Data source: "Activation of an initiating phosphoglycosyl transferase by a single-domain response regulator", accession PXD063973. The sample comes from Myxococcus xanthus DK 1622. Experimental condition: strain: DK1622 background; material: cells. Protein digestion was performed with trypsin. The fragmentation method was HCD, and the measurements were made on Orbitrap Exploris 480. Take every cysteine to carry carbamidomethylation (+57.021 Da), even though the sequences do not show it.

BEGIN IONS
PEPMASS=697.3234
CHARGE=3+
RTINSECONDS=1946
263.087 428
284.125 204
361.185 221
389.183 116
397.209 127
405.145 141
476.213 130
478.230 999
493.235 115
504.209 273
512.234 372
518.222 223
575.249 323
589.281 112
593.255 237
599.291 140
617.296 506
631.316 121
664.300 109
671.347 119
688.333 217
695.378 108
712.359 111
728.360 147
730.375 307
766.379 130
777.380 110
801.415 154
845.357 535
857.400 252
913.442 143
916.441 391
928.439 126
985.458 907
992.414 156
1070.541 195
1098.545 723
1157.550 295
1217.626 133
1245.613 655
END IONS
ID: DRVELDEAGIFPEGLDADE
Confidence in the match: good
Molecular formula: C89H136N22O36
Theoretical neutral mass: 2088.9488 Da
Share of listed intensity explained: 45%
Backbone bonds with an ion: 7 of 18
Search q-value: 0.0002
Source protein: Serine/threonine protein kinase (MXAN_4479, Q1D3X5)
Identified fragments:
| m/z | ion |
|---|---|
| 263.09 | y(2) |
| 845.36 | y(8) |
| 992.41 | y(9) |
| 728.36 | b(6) |
| 857.40 | b(7) |
| 928.44 | b(8) |
| 985.46 | b(9) |
| 493.24 | b(9)++ |
| 1098.55 | b(10) |
| 1245.61 | b(11) |
| 1217.63 | a(11) |
| 284.13 | int PEG |
| 397.21 | int PEGL |
| 512.23 | int PEGLD |